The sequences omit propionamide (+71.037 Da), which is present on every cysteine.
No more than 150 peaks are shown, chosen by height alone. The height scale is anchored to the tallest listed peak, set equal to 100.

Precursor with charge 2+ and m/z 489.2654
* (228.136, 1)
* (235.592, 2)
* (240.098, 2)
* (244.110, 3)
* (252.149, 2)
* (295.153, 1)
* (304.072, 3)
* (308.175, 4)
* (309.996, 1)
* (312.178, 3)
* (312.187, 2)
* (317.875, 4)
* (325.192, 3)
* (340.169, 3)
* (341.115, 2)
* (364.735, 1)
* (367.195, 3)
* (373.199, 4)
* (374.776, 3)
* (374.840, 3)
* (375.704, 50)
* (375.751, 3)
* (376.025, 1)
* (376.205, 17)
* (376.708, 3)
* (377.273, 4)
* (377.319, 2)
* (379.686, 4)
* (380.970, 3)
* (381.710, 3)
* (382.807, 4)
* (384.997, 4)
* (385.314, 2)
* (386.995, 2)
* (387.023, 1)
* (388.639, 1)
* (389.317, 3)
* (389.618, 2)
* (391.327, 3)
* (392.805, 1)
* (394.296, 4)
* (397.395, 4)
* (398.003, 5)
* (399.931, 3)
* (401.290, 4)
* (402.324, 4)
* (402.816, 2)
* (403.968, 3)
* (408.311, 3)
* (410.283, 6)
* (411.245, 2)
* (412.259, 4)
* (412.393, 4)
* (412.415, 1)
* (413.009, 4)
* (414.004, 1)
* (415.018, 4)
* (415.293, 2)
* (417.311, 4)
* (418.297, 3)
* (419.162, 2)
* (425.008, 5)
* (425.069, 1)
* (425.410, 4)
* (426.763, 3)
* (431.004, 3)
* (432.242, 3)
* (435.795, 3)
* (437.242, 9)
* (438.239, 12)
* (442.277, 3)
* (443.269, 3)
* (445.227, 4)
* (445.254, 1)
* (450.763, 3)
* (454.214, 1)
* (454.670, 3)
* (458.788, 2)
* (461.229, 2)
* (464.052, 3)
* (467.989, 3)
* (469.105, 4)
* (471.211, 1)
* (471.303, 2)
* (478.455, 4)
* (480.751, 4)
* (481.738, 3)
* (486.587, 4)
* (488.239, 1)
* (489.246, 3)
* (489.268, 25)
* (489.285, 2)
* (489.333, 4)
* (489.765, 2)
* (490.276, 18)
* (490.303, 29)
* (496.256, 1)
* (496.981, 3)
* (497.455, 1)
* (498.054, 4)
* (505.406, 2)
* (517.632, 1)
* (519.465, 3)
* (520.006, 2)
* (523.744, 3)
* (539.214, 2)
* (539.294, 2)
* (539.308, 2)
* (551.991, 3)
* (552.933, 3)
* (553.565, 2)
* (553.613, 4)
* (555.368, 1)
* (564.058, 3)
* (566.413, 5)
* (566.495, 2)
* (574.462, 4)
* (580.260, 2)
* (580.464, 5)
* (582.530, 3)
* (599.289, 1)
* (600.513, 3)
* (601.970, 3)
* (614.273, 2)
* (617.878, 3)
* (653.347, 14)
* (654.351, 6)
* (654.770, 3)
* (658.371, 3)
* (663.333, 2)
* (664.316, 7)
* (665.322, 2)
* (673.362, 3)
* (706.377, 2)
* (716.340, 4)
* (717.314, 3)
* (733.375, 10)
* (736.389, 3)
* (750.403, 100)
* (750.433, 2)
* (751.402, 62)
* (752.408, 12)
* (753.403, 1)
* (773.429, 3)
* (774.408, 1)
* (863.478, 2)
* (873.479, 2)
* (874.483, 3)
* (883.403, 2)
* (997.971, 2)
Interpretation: NLPNQVHR 99%
Mods: none
Calculated monoisotopic mass: 976.5203 Da
Precursor error: -4.1 ppm
Matched intensity: 44%
Bond coverage: 6 of 7
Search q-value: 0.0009
Protein match: Septin-2 (SEPTIN2, Q15019)
Protein positions: 22-29
Protein's organism: Homo sapiens
Termini: one end was not made by the enzyme
Peak identities: 312.178 is y2, 411.245 is y3, 539.308 is y4, 653.347 is y5, 750.403 is y6, 375.704 is y6^2, 863.478 is y7, 432.242 is y7^2, 228.136 is b2, 325.192 is b3, 295.153 is y2-NH3, 733.375 is y6-NH3, 367.195 is y6-NH3^2, 480.751 is prec-NH3^2, 489.268 is prec^2, 376.205 is y6^2 isotope, 376.708 is y6^2 2nd isotope, 489.765 is prec^2 isotope, 654.351 is y5 isotope, 751.402 is y6 isotope, 752.408 is y6 2nd isotope

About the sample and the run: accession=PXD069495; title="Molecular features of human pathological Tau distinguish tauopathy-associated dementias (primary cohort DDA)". The specimen is from Homo sapiens. Recorded for this sample: material: cerebral cortex; clinical group: Alzheimer disease; extract: sarkosyl-insoluble fraction. Protease used: trypsin. The mass spectrometer used for acquisition was timsTOF Pro.